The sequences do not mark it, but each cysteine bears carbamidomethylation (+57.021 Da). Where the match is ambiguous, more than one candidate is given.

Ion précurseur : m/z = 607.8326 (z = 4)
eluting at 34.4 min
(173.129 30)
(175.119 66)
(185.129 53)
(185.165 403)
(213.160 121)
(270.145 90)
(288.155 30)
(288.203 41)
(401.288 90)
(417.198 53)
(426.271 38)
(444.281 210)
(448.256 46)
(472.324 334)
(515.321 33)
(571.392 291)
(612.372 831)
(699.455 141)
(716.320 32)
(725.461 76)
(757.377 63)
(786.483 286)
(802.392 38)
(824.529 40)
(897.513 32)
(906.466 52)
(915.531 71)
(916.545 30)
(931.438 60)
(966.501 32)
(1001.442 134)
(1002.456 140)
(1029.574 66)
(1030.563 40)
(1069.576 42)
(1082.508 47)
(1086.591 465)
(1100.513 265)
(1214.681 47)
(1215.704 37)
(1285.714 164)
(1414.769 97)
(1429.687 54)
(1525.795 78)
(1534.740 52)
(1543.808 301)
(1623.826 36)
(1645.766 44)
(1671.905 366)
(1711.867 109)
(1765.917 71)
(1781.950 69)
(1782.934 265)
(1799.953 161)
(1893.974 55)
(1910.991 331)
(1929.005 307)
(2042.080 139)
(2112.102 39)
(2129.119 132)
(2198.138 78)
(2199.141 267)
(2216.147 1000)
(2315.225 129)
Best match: IVSSIEQKEEAKGNESQVALIR
P(correct): 99%
Calculated monoisotopic mass: 2427.2969 Da; Mass error: +1.8 ppm; Cleavages seen: 21 of 21; Protein: 14-3-3 protein homolog (BMH1, O42766); Neutral mass: 2427.301 Da
Assignments:
175.119  y1
185.129  int AL
185.165  a2
213.160  b2
270.145  int SSI-H2O
288.155  int SSI
288.203  y2
401.288  y3
417.198  int SSIE
472.324  y4
571.392  y5
699.455  y6
786.483  y7
897.513  y8-H2O
915.531  y8
1029.574  y9
1086.591  y10
1214.681  y11
1285.714  y12
1414.769  y13
1525.795  y14-H2O
1543.808  y14
1671.905  y15
1781.950  y16-H2O
1782.934  y16-NH3
1799.953  y16
1910.991  y17-H2O
1929.005  y17
2042.080  y18
2112.102  y19-NH3
2129.119  y19
2198.138  y20-H2O
2199.141  y20-NH3
2216.147  y20
2315.225  y21

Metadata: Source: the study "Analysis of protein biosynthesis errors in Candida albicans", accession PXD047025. organism=Candida albicans. The protease used was trypsin. Analysis was carried out on Q Exactive.